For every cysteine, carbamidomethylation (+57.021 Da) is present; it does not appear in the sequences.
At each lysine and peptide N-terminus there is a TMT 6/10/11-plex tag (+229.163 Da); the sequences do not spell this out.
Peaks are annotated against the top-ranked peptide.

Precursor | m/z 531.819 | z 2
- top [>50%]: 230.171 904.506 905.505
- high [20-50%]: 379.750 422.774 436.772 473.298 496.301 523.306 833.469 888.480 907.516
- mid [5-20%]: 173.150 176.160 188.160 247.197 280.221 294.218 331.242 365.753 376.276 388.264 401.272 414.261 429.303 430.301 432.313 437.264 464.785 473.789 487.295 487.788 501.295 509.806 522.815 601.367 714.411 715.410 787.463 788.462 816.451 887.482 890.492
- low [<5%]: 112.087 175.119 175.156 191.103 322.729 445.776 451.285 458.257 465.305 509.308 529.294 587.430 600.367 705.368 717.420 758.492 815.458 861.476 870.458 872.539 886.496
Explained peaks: cleaved tag 230.171 | precursor-NH3²⁺ 523.306 | precursor-H2O²⁺ 522.815 | y1 376.276 | a4 501.295 | b3 458.257 | b4 529.294
Sequence: GGNAGTK
Conf.: highly likely
Next best: none in contention
Mods: only the fixed ones
Calculated monoisotopic mass: 1061.6235 Da
Explained intensity: 15%
Backbone bonds with an ion: 3 of 6
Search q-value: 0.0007
Species: Saccharomyces cerevisiae
Observed mass: 1061.623 Da
Order taken from the database: G1-N3, G5-T6

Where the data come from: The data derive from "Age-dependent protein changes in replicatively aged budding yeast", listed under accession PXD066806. Sample species: Saccharomyces cerevisiae. Sample details: strain: BY4743 (diploid); material: isolated nuclei. Enzyme: trypsin. The spectra were recorded on Q Exactive.